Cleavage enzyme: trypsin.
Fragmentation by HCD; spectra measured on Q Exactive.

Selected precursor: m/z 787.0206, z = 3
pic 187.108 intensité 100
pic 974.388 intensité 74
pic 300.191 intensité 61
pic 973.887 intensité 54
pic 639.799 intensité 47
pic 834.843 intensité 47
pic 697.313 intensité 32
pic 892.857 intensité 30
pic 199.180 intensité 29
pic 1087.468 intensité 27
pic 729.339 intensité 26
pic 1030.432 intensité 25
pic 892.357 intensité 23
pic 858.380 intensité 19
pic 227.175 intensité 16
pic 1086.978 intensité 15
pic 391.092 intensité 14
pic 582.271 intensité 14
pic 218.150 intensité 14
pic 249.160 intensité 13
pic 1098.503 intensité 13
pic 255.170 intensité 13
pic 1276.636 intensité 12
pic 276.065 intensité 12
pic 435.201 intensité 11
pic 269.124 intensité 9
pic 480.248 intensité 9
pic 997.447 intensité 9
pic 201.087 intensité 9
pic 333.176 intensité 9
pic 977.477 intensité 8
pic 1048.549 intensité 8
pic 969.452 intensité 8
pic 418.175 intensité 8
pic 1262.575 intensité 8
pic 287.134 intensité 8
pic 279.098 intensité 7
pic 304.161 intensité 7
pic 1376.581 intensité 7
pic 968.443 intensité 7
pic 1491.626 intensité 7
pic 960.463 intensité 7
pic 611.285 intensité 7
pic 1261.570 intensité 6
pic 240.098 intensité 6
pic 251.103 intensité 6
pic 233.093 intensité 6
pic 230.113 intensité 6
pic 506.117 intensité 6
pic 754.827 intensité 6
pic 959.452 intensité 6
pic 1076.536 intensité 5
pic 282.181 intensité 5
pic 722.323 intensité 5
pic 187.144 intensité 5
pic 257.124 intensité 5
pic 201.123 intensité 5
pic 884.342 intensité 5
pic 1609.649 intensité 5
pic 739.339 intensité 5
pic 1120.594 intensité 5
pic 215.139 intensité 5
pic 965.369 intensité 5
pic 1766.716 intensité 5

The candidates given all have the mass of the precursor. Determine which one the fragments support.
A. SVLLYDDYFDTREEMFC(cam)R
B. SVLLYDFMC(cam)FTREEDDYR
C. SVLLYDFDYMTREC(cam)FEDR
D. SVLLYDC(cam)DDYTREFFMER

SVLLYDC(cam)DDYTREFFMER, candidate D. How many b and y ions match? 8 for A, 7 for B, 7 for C and 15 for D.

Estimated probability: 99%
Peak assignments:
187.108	b2
199.180	int LL-28
227.175	int LL
251.103	int YD-28
276.065	int DC(cam)
279.098	int YD
282.181	b3-18
287.134	y2-17
300.191	b3
304.161	y2
391.092	int DC(cam)D
418.175	y3-17
435.201	y3
506.117	int DC(cam)DD
582.271	y4
639.799	y9(2+)
697.313	y10(2+)
729.339	y5
754.827	y11(2+)
834.843	y12(2+)
858.380	y6
892.357	y13(2+)
892.857	y13(2+) isotope
965.369	y14-17(2+)
973.887	y14(2+)
974.388	y14(2+) isotope
997.447	y7-17
1030.432	y15(2+)
1086.978	y16(2+)
1098.503	y8-17
1261.570	y9-17
1262.575	y9-17 isotope
1491.626	y11-17
Likely also present: GSQQYRGLSVAELTQQMFDAK (3+), giving y2 218.150, y3 333.176, y4 480.248, y5 611.285, y6 739.339, b9 977.477, b12 1276.636